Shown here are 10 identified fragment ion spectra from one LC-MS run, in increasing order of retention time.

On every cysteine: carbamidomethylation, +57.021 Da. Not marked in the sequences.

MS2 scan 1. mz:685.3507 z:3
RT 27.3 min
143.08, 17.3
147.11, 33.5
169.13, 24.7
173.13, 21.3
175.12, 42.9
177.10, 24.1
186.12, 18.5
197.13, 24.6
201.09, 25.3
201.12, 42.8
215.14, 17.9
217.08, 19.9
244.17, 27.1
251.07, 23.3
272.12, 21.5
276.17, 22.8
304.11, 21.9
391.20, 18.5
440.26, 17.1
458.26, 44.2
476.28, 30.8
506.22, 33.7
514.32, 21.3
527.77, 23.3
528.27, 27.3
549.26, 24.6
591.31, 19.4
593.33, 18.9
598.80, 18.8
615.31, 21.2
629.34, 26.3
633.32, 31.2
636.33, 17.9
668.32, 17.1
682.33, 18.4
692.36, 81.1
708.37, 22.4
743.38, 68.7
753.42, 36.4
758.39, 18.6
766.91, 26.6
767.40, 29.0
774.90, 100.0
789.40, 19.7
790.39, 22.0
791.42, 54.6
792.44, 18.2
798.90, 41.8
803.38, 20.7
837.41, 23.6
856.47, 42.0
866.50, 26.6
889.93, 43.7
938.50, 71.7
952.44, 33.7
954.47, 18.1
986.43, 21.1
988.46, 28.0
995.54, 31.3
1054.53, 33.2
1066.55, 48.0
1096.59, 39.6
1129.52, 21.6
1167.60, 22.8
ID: FKDDPEAGKQFVTDTLSR, fairly high
Mods: none
Fragment ions: y14++ = 774.90 | y6 = 692.36 | y8 = 938.50 | y7 = 791.42 | y9 = 1066.55 | y16++ = 889.93 | y1 = 175.12 | b4 = 506.22 | y4 = 476.28 | b2 = 276.17 | y5 = 591.31 | b3 = 391.20

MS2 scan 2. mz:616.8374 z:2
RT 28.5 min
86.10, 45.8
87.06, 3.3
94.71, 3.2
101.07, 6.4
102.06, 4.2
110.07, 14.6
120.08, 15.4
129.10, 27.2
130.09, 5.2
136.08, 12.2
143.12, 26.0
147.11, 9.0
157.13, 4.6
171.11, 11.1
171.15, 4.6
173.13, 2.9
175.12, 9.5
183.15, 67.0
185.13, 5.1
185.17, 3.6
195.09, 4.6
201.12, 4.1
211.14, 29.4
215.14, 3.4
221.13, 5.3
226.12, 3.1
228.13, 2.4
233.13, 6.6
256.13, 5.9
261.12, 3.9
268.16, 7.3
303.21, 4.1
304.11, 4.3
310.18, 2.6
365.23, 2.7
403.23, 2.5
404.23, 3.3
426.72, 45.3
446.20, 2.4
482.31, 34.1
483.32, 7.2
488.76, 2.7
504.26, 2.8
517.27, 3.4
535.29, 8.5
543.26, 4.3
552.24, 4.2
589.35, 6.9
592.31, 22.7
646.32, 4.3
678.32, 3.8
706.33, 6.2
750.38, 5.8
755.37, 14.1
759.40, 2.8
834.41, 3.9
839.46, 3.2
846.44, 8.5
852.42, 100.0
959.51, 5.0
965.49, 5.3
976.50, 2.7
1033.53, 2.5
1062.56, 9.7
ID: AVPLPYGPQYK, high
Mods: none
Fragment ions: y7 = 852.42 | PL-CO internal = 183.15 | immonium L/I = 86.10 | y7++ = 426.72 | PL internal = 211.14 | y1-H2O = 129.10 | a2 = 143.12 | y5 = 592.31 | y6 = 755.37 | immonium Y = 136.08 | b2 = 171.11 | y9 = 1062.56 | y1 = 147.11 | y4 = 535.29 | b3 = 268.16 | PY-CO internal = 233.13 | immonium Q = 101.07 | y1-NH3 = 130.09 | PYGPQ internal = 543.26 | PY internal = 261.12 | y4-H2O = 517.27 | PQ internal = 226.12 | y2 = 310.18 | YGPQ internal = 446.20

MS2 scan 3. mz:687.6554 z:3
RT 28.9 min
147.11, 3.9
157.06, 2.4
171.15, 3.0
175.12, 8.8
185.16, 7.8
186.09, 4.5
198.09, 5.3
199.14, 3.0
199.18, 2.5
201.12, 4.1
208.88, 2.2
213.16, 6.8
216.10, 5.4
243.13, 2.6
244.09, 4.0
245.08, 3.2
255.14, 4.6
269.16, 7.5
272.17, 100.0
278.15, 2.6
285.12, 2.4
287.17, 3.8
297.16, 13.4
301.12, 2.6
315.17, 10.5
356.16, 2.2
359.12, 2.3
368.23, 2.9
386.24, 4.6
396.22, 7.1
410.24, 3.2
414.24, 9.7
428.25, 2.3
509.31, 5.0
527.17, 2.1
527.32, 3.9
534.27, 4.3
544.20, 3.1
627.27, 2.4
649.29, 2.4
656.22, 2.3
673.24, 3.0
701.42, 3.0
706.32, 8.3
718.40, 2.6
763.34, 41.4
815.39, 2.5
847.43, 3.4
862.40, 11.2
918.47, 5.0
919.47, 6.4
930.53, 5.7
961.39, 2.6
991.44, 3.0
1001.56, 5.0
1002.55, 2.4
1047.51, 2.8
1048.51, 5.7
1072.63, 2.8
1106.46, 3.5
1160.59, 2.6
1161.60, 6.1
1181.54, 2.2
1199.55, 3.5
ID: GGTVVIGQDQDEVGGDFDPR, high
Mods: none
Fragment ions: y2 = 272.17 | y7 = 763.34 | b4-H2O = 297.16 | y8 = 862.40 | b4 = 315.17 | b5 = 414.24 | y1 = 175.12 | y6 = 706.32 | VI-CO internal = 185.16 | b5-H2O = 396.22 | VI internal = 213.16 | b3 = 216.10 | b3-H2O = 198.09 | b6-H2O = 509.31 | y2-NH3 = 255.14 | a5 = 386.24 | GQ internal = 186.09 | y4 = 534.27 | TV internal = 201.12 | QD internal = 244.09 | b6 = 527.32 | a4 = 287.17 | b12 = 1199.55 | DE internal = 245.08 | VV internal = 199.14 | y9 = 991.44 | VV-CO internal = 171.15 | y5 = 649.29 | DQD internal = 359.12 | b12-H2O = 1181.54

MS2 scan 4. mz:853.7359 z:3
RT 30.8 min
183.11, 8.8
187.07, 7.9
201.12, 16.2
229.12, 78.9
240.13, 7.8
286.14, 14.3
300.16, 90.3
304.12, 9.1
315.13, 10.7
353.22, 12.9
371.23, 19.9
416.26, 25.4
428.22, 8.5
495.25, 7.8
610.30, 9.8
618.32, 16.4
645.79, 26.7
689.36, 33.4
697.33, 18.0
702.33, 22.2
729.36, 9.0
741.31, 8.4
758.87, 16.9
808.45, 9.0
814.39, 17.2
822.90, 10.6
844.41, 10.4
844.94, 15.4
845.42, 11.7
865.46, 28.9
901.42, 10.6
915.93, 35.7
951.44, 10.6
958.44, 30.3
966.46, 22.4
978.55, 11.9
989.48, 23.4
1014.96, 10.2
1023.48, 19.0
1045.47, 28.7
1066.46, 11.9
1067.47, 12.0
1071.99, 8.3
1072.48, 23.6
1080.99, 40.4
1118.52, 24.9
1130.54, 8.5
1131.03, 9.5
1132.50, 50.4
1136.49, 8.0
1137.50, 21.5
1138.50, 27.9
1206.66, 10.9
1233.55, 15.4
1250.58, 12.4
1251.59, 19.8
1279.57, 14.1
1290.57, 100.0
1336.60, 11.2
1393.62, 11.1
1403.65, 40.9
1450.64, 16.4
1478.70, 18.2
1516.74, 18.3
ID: LDAVDNTGEQLIGDEHYASDQIR, high
Mods: none
Fragment ions: y11 = 1290.57 | b3 = 300.16 | b2 = 229.12 | y12 = 1403.65 | y19++ = 1080.99 | y16++ = 915.93 | y6 = 689.36 | y11++ = 645.79 | y3 = 416.26 | y9 = 1118.52 | b20++ = 1072.48 | y8 = 989.48 | y17++ = 966.46 | y12++ = 702.33 | y18++ = 1023.48 | y13 = 1516.74 | y14-NH3++ = 814.39 | y13++ = 758.87 | y5 = 618.32 | a2 = 201.12 | y10 = 1233.55 | DAV internal = 286.14 | GEQ internal = 315.13 | y14++ = 822.90 | b19++ = 1014.96 | GEQL internal = 428.22 | y19-H2O++ = 1071.99 | DA internal = 187.07 | y8++ = 495.25
Likely also present: GSLGGGFSSGGFSGGSFSR/2 at m/z 854.39, with y6 = 610.30 | y7 = 697.33 | y9 = 901.42 | y10 = 958.44 | y11 = 1045.47 | y12 = 1132.50 | y13 = 1279.57 | y14 = 1336.60 | y15 = 1393.62 | y16 = 1450.64

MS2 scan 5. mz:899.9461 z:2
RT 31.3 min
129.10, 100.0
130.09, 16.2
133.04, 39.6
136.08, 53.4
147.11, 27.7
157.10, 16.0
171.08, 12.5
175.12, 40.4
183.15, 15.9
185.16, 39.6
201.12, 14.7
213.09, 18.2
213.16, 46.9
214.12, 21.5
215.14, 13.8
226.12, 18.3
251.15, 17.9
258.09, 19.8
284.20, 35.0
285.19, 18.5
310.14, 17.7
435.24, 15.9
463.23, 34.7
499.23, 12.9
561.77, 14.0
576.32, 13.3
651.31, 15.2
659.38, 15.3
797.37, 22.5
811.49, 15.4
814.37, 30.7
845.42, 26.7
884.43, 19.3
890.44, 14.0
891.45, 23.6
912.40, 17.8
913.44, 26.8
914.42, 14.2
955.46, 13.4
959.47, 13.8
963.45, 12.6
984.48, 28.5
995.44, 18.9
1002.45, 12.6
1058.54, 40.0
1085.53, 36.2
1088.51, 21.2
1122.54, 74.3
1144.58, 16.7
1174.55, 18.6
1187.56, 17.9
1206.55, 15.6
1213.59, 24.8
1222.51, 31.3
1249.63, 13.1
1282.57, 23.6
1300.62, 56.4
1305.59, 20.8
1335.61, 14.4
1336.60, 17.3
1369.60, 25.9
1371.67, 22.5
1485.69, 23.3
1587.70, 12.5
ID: LPCQLVENPGDCIGVK, fairly high
Mods: only the fixed ones
Fragment ions: y1-H2O = 129.10 | immonium C(cam) = 133.04 | y1 = 147.11 | y8 = 845.42 | y10 = 1088.51 | y3-H2O = 285.19 | y11 = 1187.56 | y1-NH3 = 130.09 | a2 = 183.15 | b11-NH3 = 1206.55 | y9 = 959.47 | y5 = 576.32 | b4 = 499.23
Likely also present: VGGVNASQTAVYEEFAR/2 at m/z 899.44, with b2 = 157.10 | y1 = 175.12 | b3 = 214.12 | y5 = 651.31 | y6 = 814.37 | y9 = 1085.53 | y10 = 1213.59 | y11 = 1300.62 | y12 = 1371.67

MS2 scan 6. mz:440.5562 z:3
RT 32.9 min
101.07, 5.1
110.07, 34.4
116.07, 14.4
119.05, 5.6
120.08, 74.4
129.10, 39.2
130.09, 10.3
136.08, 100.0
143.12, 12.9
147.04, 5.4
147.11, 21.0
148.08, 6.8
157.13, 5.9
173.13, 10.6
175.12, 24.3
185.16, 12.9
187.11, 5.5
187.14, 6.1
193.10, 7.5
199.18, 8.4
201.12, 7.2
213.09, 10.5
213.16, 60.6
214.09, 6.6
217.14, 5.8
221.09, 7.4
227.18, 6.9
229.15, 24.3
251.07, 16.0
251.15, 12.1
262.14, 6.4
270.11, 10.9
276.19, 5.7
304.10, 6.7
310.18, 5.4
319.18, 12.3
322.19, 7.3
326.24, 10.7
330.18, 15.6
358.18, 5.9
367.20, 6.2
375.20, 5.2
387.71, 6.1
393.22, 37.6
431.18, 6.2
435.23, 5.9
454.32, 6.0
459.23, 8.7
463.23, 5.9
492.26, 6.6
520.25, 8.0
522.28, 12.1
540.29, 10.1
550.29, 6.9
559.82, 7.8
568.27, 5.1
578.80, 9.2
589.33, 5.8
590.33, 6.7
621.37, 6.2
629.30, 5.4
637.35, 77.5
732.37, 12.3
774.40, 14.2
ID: YGPDLHPFAFR, high
Mods: none
Fragment ions: immonium Y = 136.08 | y5 = 637.35 | immonium F = 120.08 | y3 = 393.22 | immonium H = 110.07 | y1 = 175.12 | y6 = 774.40 | y5++ = 319.18 | LH internal = 251.15 | y4-H2O = 522.28 | GPD internal = 270.11 | PD internal = 213.09 | y4 = 540.29 | y10++ = 578.80 | a2 = 193.10 | b2 = 221.09 | y2 = 322.19 | y9++ = 550.29 | y4-NH3++ = 262.14 | y9+++ = 367.20 | y6++ = 387.71 | PDLH internal = 463.23

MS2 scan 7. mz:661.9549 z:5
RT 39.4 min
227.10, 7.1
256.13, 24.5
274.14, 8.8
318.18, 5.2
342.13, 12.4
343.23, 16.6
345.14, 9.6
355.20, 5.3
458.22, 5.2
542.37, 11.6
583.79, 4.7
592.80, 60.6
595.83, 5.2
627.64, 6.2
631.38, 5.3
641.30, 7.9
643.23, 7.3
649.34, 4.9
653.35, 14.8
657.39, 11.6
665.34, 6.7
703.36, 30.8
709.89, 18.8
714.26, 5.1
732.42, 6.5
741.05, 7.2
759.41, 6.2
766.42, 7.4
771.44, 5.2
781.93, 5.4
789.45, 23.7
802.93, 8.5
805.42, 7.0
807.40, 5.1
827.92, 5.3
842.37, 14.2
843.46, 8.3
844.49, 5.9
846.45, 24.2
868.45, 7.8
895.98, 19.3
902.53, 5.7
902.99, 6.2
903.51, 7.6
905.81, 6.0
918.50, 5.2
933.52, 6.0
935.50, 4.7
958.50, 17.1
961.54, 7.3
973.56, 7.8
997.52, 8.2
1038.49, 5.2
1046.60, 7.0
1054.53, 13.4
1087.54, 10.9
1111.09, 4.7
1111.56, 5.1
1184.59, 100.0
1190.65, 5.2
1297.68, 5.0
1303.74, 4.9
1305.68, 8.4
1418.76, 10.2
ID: AFVSSVLDGSLKPHLLSQEIPEDWDAKPVK, fairly high
Mods: none
Fragment ions: y10 = 1184.59 | y10++ = 592.80 | VSS-H2O internal = 256.13 | y8 = 958.50 | y3 = 343.23 | PED internal = 342.13 | y6 = 657.39 | y5 = 542.37 | y9 = 1087.54 | SQE internal = 345.14 | VSS internal = 274.14 | y7 = 843.46 | PEDWD internal = 643.23 | y24+++ = 905.81 | LSQE internal = 458.22 | b3 = 318.18 | y11 = 1297.68 | y11++ = 649.34 | y10-H2O++ = 583.79

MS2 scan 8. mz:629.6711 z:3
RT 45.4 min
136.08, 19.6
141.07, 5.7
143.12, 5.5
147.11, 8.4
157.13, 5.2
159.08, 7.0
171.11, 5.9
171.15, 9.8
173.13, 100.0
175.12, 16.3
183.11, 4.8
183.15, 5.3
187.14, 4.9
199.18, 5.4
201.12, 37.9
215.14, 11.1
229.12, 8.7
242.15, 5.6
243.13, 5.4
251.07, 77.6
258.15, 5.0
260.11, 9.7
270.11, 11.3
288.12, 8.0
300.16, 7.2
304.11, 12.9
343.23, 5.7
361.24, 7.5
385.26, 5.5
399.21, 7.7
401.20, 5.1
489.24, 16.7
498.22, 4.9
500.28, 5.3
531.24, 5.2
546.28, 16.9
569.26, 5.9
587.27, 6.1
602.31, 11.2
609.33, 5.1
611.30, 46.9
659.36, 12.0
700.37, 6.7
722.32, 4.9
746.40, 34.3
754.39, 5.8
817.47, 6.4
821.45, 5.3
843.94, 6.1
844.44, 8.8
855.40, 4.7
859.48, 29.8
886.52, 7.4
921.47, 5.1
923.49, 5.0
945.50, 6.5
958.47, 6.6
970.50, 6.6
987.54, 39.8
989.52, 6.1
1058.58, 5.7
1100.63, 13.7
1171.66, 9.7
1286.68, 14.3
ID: SIGTELDAIQLSIFSHR, high
Mods: none
Fragment ions: a2 = 173.13 | y8 = 987.54 | b2 = 201.12 | y6 = 746.40 | y7 = 859.48 | y4 = 546.28 | y1 = 175.12 | y11 = 1286.68 | y9 = 1100.63 | y5 = 659.36 | GTE-H2O internal = 270.11 | EL-CO internal = 215.14 | y10 = 1171.66 | y15++ isotope = 844.44 | LD internal = 229.12 | GTE internal = 288.12 | y3 = 399.21 | LDA internal = 300.16 | GT internal = 159.08 | y8-NH3 = 970.50 | y15++ = 843.94 | IG internal = 171.11 | GT-H2O internal = 141.07 | IQ internal = 242.15 | IG-CO internal = 143.12 | EL internal = 243.13 | IGTE internal = 401.20 | b3 = 258.15 | b2-H2O = 183.11

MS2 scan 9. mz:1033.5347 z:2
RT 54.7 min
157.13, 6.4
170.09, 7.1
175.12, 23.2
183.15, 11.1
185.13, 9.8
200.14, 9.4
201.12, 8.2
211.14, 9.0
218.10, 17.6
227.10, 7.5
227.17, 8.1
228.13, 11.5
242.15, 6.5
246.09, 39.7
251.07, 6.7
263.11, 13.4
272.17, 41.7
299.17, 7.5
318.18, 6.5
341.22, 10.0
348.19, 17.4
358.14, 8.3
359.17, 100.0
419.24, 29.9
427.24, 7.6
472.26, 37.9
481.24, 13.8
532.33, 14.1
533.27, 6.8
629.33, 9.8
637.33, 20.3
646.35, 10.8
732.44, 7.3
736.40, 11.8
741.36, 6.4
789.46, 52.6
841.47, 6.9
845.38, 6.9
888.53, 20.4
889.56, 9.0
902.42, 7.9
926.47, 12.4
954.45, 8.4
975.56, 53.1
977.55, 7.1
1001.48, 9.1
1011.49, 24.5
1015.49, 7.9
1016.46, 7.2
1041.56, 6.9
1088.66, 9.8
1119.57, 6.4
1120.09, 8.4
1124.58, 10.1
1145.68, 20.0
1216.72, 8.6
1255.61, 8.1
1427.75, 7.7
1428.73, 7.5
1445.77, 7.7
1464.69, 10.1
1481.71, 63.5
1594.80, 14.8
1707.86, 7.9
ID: NMIILPEMIGSMVGVYNGK, fairly high
Mods: none
Fragment ions: b3 = 359.17 | y14 = 1481.71 | b2 = 246.09 | b4 = 472.26 | y10 = 1011.49 | y6 = 637.33 | a2 = 218.10 | y15 = 1594.80 | y4 = 481.24 | y7 = 736.40 | y14-NH3 = 1464.69 | y11 = 1124.58 | y12 = 1255.61 | y16 = 1707.86 | y3 = 318.18 | y14++ = 741.36

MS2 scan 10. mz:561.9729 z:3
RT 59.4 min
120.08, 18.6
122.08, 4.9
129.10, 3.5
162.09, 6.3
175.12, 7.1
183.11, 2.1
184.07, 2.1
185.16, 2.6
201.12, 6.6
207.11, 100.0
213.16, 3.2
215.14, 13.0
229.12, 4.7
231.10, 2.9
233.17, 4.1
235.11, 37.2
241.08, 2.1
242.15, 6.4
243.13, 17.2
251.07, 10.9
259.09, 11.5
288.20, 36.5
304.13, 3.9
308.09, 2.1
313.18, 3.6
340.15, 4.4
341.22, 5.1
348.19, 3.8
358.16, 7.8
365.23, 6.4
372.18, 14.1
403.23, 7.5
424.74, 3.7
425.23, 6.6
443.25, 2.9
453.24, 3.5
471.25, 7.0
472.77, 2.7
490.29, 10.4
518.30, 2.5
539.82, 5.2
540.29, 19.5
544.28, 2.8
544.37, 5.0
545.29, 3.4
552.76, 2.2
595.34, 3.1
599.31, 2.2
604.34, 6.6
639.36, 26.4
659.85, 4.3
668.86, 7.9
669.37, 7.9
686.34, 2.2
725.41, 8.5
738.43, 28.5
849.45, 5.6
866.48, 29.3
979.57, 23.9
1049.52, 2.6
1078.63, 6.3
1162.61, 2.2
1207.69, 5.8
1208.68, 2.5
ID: SFLEEVLQVVHDLR, high
Mods: none
Fragment ions: a2 = 207.11 | b2 = 235.11 | y2 = 288.20 | y7 = 866.48 | y6 = 738.43 | y5 = 639.36 | y8 = 979.57 | y4 = 540.29 | immonium F = 120.08 | LE internal = 243.13 | LEE internal = 372.18 | LE-CO internal = 215.14 | EE internal = 259.09 | y8++ = 490.29 | y12++ = 725.41 | y11++ isotope = 669.37 | y11++ = 668.86 | EEV internal = 358.16 | y3 = 403.23 | y1 = 175.12 | LEEV internal = 471.25 | y7-NH3++ = 425.23 | EV-CO internal = 201.12 | y10++ = 604.34 | LQ internal = 242.15 | y9 = 1078.63 | y10 = 1207.69 | y7-NH3 = 849.45 | y9++ = 539.82 | VLQ internal = 341.22 | EV internal = 229.12 | EEV-H2O internal = 340.15 | y11-H2O++ = 659.85 | b3 = 348.19 | y7-H2O++ = 424.74 | VL internal = 213.16 | y10-H2O++ = 595.34 | EE-CO internal = 231.10 | VL-CO internal = 185.16 | EE-H2O internal = 241.08

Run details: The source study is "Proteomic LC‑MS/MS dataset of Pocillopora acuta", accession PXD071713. Origin (species): Pocillopora acuta. The sample: material: whole larvae (pool of 10); time: planula larva. Peptides were produced with trypsin as the protease. MS2 spectra: HCD, acquired on Q Exactive HF.